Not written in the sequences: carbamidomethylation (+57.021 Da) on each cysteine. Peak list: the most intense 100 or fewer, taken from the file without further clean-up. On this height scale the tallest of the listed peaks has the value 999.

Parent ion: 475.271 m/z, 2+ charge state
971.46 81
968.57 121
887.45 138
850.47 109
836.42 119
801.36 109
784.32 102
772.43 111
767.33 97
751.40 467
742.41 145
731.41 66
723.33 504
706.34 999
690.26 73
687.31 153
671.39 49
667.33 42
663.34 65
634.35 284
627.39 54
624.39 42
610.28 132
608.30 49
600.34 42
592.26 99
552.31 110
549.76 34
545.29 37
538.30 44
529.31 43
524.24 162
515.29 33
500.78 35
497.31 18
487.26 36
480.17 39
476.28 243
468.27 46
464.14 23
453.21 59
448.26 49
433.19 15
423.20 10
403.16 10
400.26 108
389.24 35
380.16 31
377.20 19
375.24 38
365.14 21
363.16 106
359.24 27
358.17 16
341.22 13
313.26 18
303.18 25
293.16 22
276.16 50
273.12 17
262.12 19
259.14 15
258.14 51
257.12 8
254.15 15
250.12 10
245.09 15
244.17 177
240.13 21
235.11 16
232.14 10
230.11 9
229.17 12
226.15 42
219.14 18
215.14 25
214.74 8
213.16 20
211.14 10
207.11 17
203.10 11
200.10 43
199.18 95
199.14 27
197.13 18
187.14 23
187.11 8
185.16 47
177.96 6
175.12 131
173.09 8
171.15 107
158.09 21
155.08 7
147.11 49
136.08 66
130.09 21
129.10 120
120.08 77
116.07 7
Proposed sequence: VVAQYLEK 99%
Elemental formula: C44H72N10O13
Explained intensity: 17%
Backbone bonds with an ion: 6 of 7
Protein's organism: Chlamydomonas reinhardtii
Neutral mass: 948.527 Da
Residues whose order the peaks leave open: A3-Q4
Ions assigned: {"751.40": "y6", "129.10": "y1-H2O", "552.31": "y4", "850.47": "y7", "171.15": "a2", "136.08": "immonium Y", "258.14": "y2-H2O", "276.16": "y2", "147.11": "y1", "389.24": "y3", "199.14": "b2", "130.09": "y1-NH3"}
Likely interfering peptide: FNYAYDR [z=2] - y1 175.12, b2 262.12, y3 453.21, y4 524.24, y5 687.31, y6 801.36

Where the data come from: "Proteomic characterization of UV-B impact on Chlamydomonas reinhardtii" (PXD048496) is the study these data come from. The sample originates from Chlamydomonas reinhardtii. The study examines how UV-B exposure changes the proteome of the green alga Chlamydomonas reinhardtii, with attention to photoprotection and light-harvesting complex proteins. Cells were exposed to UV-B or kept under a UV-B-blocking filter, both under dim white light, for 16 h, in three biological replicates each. Sample details: material: cells, membrane-enriched pellet; treatment: control (UV-B blocked); time: 16 h; medium: High Salt Medium. Cleaved with trypsin. Measurements were performed with Q Exactive HF as the instrument.